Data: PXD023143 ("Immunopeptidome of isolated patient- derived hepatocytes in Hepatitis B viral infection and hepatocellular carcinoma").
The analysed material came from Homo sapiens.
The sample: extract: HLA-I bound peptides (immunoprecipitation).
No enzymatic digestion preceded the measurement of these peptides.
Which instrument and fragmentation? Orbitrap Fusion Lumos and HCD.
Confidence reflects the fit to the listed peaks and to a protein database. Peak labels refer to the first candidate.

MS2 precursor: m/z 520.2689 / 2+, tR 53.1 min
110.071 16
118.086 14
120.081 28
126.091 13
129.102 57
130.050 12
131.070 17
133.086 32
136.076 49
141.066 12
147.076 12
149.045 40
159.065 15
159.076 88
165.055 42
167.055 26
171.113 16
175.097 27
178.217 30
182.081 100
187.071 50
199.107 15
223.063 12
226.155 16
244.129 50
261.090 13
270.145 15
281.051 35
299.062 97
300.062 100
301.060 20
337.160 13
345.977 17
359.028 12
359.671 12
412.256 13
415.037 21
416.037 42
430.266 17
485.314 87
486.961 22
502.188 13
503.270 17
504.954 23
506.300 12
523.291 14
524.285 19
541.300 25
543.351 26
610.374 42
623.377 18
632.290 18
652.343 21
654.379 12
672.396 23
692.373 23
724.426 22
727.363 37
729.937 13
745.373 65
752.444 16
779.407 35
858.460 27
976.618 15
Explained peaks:
182.08 → y1 +Y
623.38 → y5
724.43 → y6 +T
187.07 → b2 +DA
632.29 → b6
745.37 → b7 +L
858.46 → b8 +I
727.36 → b7-H2O
159.08 → a2
430.27 → int(TSKL)
136.08 → immonium Y
What it could be:
  DAETSKLIY (prob. 99%)
Theoretical neutral mass: 1038.5233 Da | Error: -0.1 ppm | Explained intensity: 26% | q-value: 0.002 | Protein: Actin nucleation-promoting factor WAS (WAS, P42768) | Residues: 283-291 | Organism: Homo sapiens | Neutral mass: 1038.523 Da | Stretches of unproven order: D1-A2, S5-K6